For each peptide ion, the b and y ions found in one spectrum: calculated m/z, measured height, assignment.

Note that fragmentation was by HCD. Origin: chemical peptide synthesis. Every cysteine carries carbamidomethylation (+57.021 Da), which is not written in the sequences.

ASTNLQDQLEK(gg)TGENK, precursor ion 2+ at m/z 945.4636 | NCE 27
<peaks>
(147.113 m/z, 8) <y1>
(159.076 m/z, 8) <b2>
(261.156 m/z, 33) <y2>
(374.167 m/z, 20) <b4>
(390.198 m/z, 9) <y3>
(447.220 m/z, 57) <y4>
(487.251 m/z, 49) <b5>
(548.267 m/z, 66) <y5>
(615.310 m/z, 12) <b6>
(702.342 m/z, 10) <y11^2+>
(730.337 m/z, 15) <b7>
(758.884 m/z, 16) <y12^2+>
(790.405 m/z, 54) <y6>
(815.905 m/z, 25) <y13^2+>
(858.395 m/z, 14) <b8>
(866.429 m/z, 31) <y14^2+>
(909.945 m/z, 13) <y15^2+>
(919.448 m/z, 63) <y7>
(971.479 m/z, 9) <b9>
(1032.532 m/z, 48) <y8>
(1100.522 m/z, 12) <b10>
(1160.591 m/z, 32) <y9>
(1275.618 m/z, 100) <y10>
(1342.660 m/z, 16) <b11>
(1403.676 m/z, 76) <y11>
(1443.707 m/z, 12) <b12>
(1516.760 m/z, 22) <y12>
(1629.771 m/z, 6) <b14>
(1630.803 m/z, 5) <y13>
</peaks>

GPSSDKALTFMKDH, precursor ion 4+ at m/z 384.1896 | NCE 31
<peaks>
(155.081 m/z, 10) <b2>
(156.077 m/z, 100) <y1>
(242.114 m/z, 3) <b3>
(265.623 m/z, 6) <y4^2+>
(271.104 m/z, 31) <y2>
(364.195 m/z, 2) <y9^3+>
(389.681 m/z, 16) <y6^2+>
(399.199 m/z, 27) <y3>
(402.538 m/z, 2) <y10^3+>
(431.548 m/z, 5) <y11^3+>
(446.223 m/z, 8) <y7^2+>
(460.559 m/z, 12) <y12^3+>
(481.742 m/z, 6) <y8^2+>
(530.239 m/z, 35) <y4>
(545.789 m/z, 5) <y9^2+>
(572.267 m/z, 2) <b6>
(603.303 m/z, 8) <y10^2+>
(643.305 m/z, 3) <b7>
(646.819 m/z, 3) <y11^2+>
(677.308 m/z, 20) <y5>
(778.355 m/z, 15) <y6>
(891.439 m/z, 5) <y7>
(962.476 m/z, 3) <y8>
</peaks>

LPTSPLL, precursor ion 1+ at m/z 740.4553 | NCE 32
<peaks>
(211.144 m/z, 74) <b2>
(245.186 m/z, 14) <y2>
(312.192 m/z, 13) <b3>
(342.239 m/z, 100) <y3>
(399.224 m/z, 46) <b4>
(429.271 m/z, 32) <y4>
(496.277 m/z, 20) <b5>
(609.361 m/z, 19) <b6>
(627.371 m/z, 42) <y6>
</peaks>

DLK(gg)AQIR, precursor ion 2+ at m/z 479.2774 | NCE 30
<peaks>
(175.119 m/z, 14) <y1>
(229.118 m/z, 7) <b2>
(288.203 m/z, 9) <y2>
(365.222 m/z, 26) <y5^2+>
(416.262 m/z, 21) <y3>
(421.764 m/z, 13) <y6^2+>
(471.256 m/z, 26) <b3>
(487.299 m/z, 100) <y4>
(542.293 m/z, 1) <b4>
(670.352 m/z, 2) <b5>
(729.437 m/z, 57) <y5>
</peaks>

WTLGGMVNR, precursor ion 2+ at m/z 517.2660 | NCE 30
<peaks>
(175.119 m/z, 4) <y1>
(260.139 m/z, 17) <y4^2+>
(288.134 m/z, 22) <b2>
(289.162 m/z, 5) <y2>
(373.703 m/z, 2) <y7^2+>
(388.230 m/z, 7) <y3>
(458.240 m/z, 1) <b4>
(519.271 m/z, 4) <y4>
(576.292 m/z, 15) <y5>
(633.314 m/z, 73) <y6>
(746.398 m/z, 100) <y7>
(847.445 m/z, 35) <y8>
</peaks>